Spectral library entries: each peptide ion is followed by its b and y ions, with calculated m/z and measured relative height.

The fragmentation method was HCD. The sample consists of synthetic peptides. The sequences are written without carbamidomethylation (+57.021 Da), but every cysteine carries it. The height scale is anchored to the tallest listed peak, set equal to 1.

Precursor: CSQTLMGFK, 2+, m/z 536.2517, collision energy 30
#1 147.1128 (0.489) [y1+]
#2 248.0699 (0.399) [b2+]
#3 294.1812 (0.172) [y2+]
#4 351.2027 (0.711) [y3+]
#5 376.1285 (0.172) [b3+]
#6 477.1762 (0.074) [b4+]
#7 482.2432 (0.750) [y4+]
#8 595.3272 (0.418) [y5+]
#9 696.3749 (1.000) [y6+]
#10 824.4335 (0.769) [y7+]
#11 911.4655 (0.635) [y8+]

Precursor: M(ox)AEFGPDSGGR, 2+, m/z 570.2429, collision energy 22
#1 175.1190 (0.012) [y1+]
#2 219.0798 (0.774) [b2+]
#3 232.1404 (0.015) [y2+]
#4 289.1619 (0.068) [y3+]
#5 294.6404 (0.021) [y6++]
#6 323.1512 (0.016) [y7++]
#7 348.1224 (0.781) [b3+]
#8 376.1939 (0.130) [y4+]
#9 396.6854 (0.033) [y8++]
#10 461.2067 (0.037) [y9++]
#11 491.2209 (0.014) [y5+]
#12 495.1908 (0.314) [b4+]
#13 496.7253 (0.006) [y10++]
#14 552.2123 (0.194) [b5+]
#15 588.2736 (0.464) [y6+]
#16 645.2951 (1.000) [y7+]
#17 649.2650 (0.004) [b6+]
#18 764.2920 (0.037) [b7+]
#19 792.3635 (0.992) [y8+]
#20 851.3240 (0.021) [b8+]
#21 908.3455 (0.006) [b9+]
#22 921.4061 (0.410) [y9+]
#23 965.3669 (0.006) [b10+]
#24 992.4432 (0.067) [y10+]

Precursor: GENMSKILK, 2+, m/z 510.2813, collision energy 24
#1 147.1128 (0.466) [y1+]
#2 187.0713 (0.423) [b2+]
#3 260.1969 (0.255) [y2+]
#4 301.1143 (0.326) [b3+]
#5 373.2809 (0.141) [y3+]
#6 417.2493 (1.000) [y7++]
#7 432.1548 (0.074) [b4+]
#8 481.7706 (0.132) [y8++]
#9 501.3759 (0.073) [y4+]
#10 519.1868 (0.062) [b5+]
#11 588.4079 (0.486) [y5+]
#12 647.2817 (0.093) [b6+]
#13 719.4484 (0.333) [y6+]
#14 760.3658 (0.331) [b7+]
#15 833.4913 (0.733) [y7+]
#16 873.4499 (0.464) [b8+]

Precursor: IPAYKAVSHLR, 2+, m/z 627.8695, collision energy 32
#1 175.1190 (0.134) [y1+]
#2 211.1441 (0.089) [b2+]
#3 282.1812 (0.070) [b3+]
#4 288.2030 (0.022) [y2+]
#5 405.7509 (0.032) [y7++]
#6 425.2619 (0.018) [y3+]
#7 445.2445 (0.041) [b4+]
#8 487.2825 (0.108) [y8++]
#9 512.2939 (0.116) [y4+]
#10 522.8011 (0.073) [y9++]
#11 571.3275 (1.000) [y10++]
#12 573.3395 (0.023) [b5+]
#13 611.3624 (0.152) [y5+]
#14 644.3766 (0.024) [b6+]
#15 682.3995 (0.371) [y6+]
#16 810.4944 (0.245) [y7+]
#17 967.5359 (0.019) [b9+]
#18 973.5578 (0.187) [y8+]
#19 1044.5948 (0.210) [y9+]
#20 1141.6477 (0.060) [y10+]